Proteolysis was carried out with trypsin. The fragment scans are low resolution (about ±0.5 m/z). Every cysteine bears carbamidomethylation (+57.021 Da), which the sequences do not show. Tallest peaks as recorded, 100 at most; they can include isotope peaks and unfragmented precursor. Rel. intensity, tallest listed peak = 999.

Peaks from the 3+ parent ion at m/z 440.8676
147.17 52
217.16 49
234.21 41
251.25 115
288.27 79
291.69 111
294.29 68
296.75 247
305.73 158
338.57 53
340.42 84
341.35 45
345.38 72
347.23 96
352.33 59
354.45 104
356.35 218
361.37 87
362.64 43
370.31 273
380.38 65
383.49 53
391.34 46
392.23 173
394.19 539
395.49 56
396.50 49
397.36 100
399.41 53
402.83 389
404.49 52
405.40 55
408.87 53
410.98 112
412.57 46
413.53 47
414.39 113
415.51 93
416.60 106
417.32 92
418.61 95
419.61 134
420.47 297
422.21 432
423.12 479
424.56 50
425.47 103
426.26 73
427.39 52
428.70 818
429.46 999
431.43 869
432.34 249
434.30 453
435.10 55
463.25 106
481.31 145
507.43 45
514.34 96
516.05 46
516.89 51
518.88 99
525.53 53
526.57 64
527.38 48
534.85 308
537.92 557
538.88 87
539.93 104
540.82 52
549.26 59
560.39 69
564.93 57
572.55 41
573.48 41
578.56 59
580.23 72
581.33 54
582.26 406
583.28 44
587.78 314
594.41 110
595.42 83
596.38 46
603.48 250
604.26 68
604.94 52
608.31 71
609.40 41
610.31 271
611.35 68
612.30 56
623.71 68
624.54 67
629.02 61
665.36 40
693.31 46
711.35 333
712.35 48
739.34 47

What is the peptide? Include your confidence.
#1 HIETEECQFK 99%

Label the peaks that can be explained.
422.21: y3+, 582.26: y4+, 711.35: y5+, 587.78: b9++, 370.31: b6++, 610.31: b5+, 296.75: b5-H2O++, 356.35: y5++, 305.73: b5++, 481.31: b4+, 251.25: b2+, 291.69: y4++, 463.25: b4-H2O+, 514.34: b8++, 361.37: b6-H2O++, 294.29: y2+, 611.35: b5+ isotope, 147.17: y1+, 712.35: y5+ isotope, 739.34: b6+, 583.28: y4+ isotope

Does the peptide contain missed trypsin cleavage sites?
No site was missed.

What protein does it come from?
Flavin reductase like domain-containing protein (A0A8W8IDQ2), residues 174 to 183 (other genes whose proteins hold it: 2).

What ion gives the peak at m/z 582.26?
For m/z 582.26, the assignment is y4+: the last 4 residues (CQFK), charge 1+.